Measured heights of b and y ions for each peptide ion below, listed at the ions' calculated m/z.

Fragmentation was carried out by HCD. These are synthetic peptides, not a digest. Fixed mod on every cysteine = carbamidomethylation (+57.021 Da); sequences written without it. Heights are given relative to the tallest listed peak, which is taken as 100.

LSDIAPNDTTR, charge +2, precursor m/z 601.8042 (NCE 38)
175.12[80] [y1]
201.12[56] [b2]
316.15[72] [b3]
377.21[27] [y3]
703.34[100] [y6]
774.37[71] [y7]
887.46[25] [y8]
1002.49[23] [y9]
1089.52[18] [y10]

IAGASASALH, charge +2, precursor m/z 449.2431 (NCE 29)
156.08[66] [y1]
185.13[100] [b2]
242.15[44] [b3]
249.64[1] [y5^2]
269.16[32] [y2]
293.15[3] [y6^2]
313.19[7] [b4]
328.67[2] [y7^2]
340.20[11] [y3]
357.18[1] [y8^2]
392.70[3] [y9^2]
400.22[2] [b5]
471.26[1] [b6]
498.27[13] [y5]
558.29[8] [b7]
585.30[33] [y6]
629.33[4] [b8]
656.34[8] [y7]
713.36[82] [y8]
784.39[52] [y9]

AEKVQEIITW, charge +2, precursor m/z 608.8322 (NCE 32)
201.09[5] [b2]
205.10[95] [y1]
306.14[100] [y2]
428.25[9] [b4]
506.79[7] [b9^2]
556.31[8] [b5]
685.35[18] [b6]
798.44[33] [b7]
911.52[19] [b8]
1012.57[19] [b9]

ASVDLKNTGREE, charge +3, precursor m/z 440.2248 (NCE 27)
148.06[2] [y1]
159.08[24] [b2]
373.17[2] [b4]
415.22[2] [b8^2]
417.21[17] [y7^2]
433.20[2] [y3]
473.75[43] [y8^2]
490.23[13] [y4]
531.26[81] [y9^2]
580.80[97] [y10^2]
591.27[14] [y5]
624.31[100] [y11^2]
705.32[50] [y6]
728.39[1] [b7]
833.41[15] [y7]
946.50[4] [y8]
1061.52[4] [y9]

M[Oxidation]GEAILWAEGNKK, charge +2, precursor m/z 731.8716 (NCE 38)
147.11[6] [y1]
205.06[87] [b2]
275.21[15] [y2]
334.11[100] [b3]
389.25[10] [y3]
405.14[64] [b4]
416.72[1] [y7^2]
446.27[47] [y4]
518.23[12] [b5]
575.31[31] [y5]
631.31[4] [b6]
646.35[56] [y6]
658.35[1] [y12^2]
832.43[66] [y7]
888.43[1] [b8]
945.52[63] [y8]
1058.60[20] [y9]
1129.64[21] [y10]
1258.68[4] [y11]
1315.70[4] [y12]

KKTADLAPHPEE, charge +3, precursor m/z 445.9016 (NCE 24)
129.10[3] [b2^2]
148.06[12] [y1]
215.14[1] [b4^2]
257.20[1] [b2]
272.66[12] [b5^2]
277.10[1] [y2]
304.64[15] [y5^2]
329.20[19] [b6^2]
340.16[9] [y6^2]
358.24[1] [b3]
364.72[31] [b7^2]
374.16[60] [y3]
396.70[2] [y7^2]
413.25[2] [b8^2]
429.28[3] [b4]
481.77[19] [b9^2]
511.21[7] [y4]
530.30[1] [b10^2]
544.31[11] [b5]
594.82[12] [b11^2]
604.30[3] [y11^2]
608.27[100] [y5]
657.39[11] [b6]
679.30[18] [y6]
728.43[5] [b7]
792.39[5] [y7]
825.48[1] [b8]
907.42[1] [y8]
962.54[1] [b9]